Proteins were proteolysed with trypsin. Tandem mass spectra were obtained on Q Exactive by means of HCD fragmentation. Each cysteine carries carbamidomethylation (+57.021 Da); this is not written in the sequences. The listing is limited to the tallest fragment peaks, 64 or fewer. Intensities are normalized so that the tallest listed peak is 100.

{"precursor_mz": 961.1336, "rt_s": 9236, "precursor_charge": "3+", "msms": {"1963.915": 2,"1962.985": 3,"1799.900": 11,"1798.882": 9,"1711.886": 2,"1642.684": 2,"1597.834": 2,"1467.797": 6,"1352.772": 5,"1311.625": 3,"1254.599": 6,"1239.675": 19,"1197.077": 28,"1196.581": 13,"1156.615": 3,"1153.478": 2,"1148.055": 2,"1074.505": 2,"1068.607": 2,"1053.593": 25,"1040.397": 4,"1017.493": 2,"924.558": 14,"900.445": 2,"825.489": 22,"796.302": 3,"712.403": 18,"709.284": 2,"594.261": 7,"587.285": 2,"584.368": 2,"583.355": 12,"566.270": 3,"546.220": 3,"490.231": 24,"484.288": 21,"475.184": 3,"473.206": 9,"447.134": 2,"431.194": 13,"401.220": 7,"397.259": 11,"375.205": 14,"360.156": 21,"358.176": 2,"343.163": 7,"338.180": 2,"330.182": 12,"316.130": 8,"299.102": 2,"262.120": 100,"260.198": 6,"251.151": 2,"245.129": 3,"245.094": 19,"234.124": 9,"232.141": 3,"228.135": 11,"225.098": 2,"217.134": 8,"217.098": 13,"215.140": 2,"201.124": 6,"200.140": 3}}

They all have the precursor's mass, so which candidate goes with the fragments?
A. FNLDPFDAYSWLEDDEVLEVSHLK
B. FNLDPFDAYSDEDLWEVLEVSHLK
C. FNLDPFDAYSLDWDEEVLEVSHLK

Choice B, FNLDPFDAYSDEDLWEVLEVSHLK. Totals of matched b and y ions: 17 for A, 21 for B and 17 for C.

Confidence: high
Peak identities: 262.120 b2, 1197.077 y20²⁺+i, 1053.593 y9, 490.231 b4, 825.489 y7, 360.156 internal DPF, 484.288 y4, 1239.675 y10, 245.094 b2-NH3, 712.403 y6, 375.205 b3, 924.558 y8, 1196.581 y20²⁺, 431.194 internal PFDA, 583.355 y5, 228.135 internal NL, 1799.900 y15+i, 397.259 y3, 473.206 b4-NH3, 234.124 a2, 1798.882 y15, 217.134 internal PF-CO, 316.130 internal WE, 343.163 internal NLD, 594.261 internal PFDAY, 260.198 y2, 1467.797 y12, 1352.772 y11, 475.184 internal DPFD, 245.129 internal PF, 200.140 internal NL-CO, 1642.684 b14, 1153.478 b10-NH3, 225.098 internal SH, 251.151 internal HL, 358.176 b3-NH3, 587.285 b5, 1148.055 y19²⁺, 1074.505 y18²⁺, 1711.886 y14